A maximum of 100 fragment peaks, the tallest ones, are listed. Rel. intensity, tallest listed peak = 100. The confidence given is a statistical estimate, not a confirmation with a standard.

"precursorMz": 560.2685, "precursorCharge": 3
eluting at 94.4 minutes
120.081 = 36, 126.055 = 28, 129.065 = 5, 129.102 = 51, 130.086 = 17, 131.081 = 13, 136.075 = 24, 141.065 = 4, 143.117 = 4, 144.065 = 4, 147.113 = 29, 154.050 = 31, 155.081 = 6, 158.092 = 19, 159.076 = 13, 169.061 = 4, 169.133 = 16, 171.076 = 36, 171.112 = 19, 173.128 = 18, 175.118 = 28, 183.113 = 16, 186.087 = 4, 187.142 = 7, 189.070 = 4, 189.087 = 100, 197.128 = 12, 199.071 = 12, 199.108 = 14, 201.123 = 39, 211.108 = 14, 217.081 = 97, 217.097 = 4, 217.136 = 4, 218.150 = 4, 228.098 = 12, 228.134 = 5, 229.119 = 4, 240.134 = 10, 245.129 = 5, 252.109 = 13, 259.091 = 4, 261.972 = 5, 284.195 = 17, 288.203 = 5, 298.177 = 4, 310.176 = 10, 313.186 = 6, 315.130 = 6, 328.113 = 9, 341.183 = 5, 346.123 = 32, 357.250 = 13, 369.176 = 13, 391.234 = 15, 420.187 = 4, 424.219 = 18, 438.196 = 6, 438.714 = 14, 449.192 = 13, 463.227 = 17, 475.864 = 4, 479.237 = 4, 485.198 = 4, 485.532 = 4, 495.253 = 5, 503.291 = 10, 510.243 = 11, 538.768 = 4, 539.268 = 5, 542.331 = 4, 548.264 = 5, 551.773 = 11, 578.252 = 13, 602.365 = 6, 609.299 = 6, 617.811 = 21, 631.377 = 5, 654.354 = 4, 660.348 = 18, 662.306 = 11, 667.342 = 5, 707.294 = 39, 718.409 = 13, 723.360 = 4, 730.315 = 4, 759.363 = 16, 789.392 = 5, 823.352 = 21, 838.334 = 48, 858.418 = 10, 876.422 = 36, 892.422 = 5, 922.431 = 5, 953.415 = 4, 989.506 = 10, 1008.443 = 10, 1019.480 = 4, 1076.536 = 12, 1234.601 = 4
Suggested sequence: SEEVGTSLSEVHNYK - 0.99
Mods: none; Precursor error: -0.5 ppm; Precursor neutral mass: 1677.784 Da; Order not fixed by the main ion series: S1-E2, G5-T6, V11-H12
Explained peaks:
ion	m/z
y1	147.113
y2	310.176
y3	424.219
y5	660.348
y6	789.392
y7	876.422
y7++	438.714
y8	989.506
y8++	495.253
y9	1076.536
y9++	538.768
y11	1234.601
y11++	617.811
y12++	667.342
b2	217.081
b3	346.123
y1-H2O	129.102
y1-NH3	130.086
y7-H2O	858.418
y11-NH3++	609.299
b2-H2O	199.071
b3-H2O	328.113
a2	189.087
immonium Y	136.075
y9++ isotope	539.268
Likely interfering peptide: LGIMEDSSNR (2+), giving b2 171.112, y1 175.118, b3 284.195, y4 463.227, y5 578.252, y6 707.294, y7 838.334, y9 1008.443

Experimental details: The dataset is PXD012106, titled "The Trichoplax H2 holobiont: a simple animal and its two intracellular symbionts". The material is from Trichoplax sp. H2. The sample: material: whole animals. Proteins were digested with trypsin. For these measurements the instrument was Q Exactive and fragmentation was done by HCD.